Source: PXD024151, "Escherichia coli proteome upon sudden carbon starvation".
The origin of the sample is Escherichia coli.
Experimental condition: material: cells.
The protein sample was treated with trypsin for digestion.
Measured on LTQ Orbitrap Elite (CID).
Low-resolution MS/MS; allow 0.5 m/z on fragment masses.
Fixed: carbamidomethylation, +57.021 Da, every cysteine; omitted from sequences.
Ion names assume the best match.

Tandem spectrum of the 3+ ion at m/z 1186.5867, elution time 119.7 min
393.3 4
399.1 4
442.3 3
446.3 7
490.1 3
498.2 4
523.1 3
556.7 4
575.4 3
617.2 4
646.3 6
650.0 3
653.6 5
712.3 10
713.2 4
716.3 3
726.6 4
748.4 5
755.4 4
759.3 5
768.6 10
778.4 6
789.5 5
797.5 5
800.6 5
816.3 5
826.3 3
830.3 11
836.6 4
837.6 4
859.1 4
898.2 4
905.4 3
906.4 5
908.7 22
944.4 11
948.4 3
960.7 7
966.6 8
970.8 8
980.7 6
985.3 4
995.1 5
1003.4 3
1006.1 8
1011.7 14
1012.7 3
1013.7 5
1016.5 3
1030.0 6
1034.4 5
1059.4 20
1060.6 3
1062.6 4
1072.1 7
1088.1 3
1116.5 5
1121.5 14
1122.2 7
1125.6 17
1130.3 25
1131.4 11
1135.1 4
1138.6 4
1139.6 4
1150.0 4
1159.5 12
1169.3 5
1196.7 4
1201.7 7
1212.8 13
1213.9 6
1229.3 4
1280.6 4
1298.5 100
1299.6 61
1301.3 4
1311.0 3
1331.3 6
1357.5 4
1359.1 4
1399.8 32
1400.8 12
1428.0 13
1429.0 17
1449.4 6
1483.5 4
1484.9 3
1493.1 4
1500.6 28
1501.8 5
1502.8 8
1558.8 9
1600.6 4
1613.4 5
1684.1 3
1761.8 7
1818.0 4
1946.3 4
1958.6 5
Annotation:
y4: 446.3
y6: 646.3
b6: 712.3
b6+i: 713.2
y7: 759.3
y8: 830.3
y9: 944.4
b9: 1011.7
b9+i: 1012.7
y10: 1059.4
y10+i: 1060.6
b22-H2O²⁺: 1121.5
b10: 1125.6
y11 or b22²⁺: 1130.3
y12: 1201.7
b11: 1212.8
b11+i: 1213.9
y13-H2O: 1280.6
y13: 1298.5
y13+i: 1299.6
y14: 1399.8
y14+i: 1400.8
b14: 1428.0
b15: 1484.9
y15: 1500.6
Best hit: LTLEVRDALNSGSAGTEDEVTTPAADNAIAEAAER
Certainty: 0.99
Elemental formula: C146H241N43O60
Calculated mass: 3556.7129 Da
Share of listed intensity explained: 52%
Bond coverage: 16 of 34
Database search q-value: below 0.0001
From protein: Modulator of FtsH protease HflC (hflC, P0ABC5)
Protein's organism: Escherichia coli
Residues the ladder does not order: L1-R6, D7-L9, G12-A14, T16-V20, A30-E31, A32-R35